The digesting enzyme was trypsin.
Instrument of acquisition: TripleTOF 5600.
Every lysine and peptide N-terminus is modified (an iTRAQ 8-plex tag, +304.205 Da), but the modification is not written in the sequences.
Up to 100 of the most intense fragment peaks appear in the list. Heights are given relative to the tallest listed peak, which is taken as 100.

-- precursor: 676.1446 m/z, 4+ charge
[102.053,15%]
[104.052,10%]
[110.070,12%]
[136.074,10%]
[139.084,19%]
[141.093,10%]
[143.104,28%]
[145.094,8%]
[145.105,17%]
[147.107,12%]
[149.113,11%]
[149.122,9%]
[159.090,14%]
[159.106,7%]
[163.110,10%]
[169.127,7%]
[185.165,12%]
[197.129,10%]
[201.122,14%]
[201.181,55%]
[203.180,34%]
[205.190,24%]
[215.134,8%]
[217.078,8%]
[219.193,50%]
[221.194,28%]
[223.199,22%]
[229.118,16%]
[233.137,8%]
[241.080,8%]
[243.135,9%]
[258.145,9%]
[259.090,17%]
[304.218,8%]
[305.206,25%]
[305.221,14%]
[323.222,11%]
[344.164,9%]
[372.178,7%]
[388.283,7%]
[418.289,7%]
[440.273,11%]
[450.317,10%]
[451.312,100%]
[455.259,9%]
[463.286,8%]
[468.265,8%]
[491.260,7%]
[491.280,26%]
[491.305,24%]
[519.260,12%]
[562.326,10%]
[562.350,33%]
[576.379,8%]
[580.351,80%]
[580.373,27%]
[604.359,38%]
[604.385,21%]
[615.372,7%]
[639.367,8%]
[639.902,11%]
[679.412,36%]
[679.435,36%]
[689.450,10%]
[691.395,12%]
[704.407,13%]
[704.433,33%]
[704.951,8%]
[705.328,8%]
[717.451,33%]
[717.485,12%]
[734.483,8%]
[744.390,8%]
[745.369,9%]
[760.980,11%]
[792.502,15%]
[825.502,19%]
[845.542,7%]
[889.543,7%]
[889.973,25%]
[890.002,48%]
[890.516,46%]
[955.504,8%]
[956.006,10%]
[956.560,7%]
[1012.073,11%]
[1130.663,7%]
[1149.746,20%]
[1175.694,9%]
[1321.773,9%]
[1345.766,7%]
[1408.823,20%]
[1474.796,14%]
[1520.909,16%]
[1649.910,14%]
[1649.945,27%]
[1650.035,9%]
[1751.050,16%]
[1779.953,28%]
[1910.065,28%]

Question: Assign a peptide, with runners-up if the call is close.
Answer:
1. WLIKEELEEMLVEK, near certain

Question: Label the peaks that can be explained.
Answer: 451.312 y(1)+, 580.351 y(2)+, 679.435 y(3)+, 792.502 y(4)+, 491.280 b(1)+, 604.385 b(2)+, 717.451 b(3)+, 1149.746 b(4)+, 639.902 b(5)++, 704.433 b(6)++, 1520.909 b(7)+, 760.980 b(7)++, 1649.945 b(8)+, 825.502 b(8)++, 890.002 b(9)++, 1910.065 b(10)+, 1012.073 b(11)++, 562.350 y(2)-H2O+, 463.286 a(1)+, 576.379 a(2)+, 689.450 a(3)+, 102.053 imm(E), 104.052 imm(M), 159.090 imm(W)

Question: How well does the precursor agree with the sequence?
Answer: m/z calculated: 676.1458. Resulting error: -1.7 ppm.

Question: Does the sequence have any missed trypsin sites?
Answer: 1 altogether: after K4.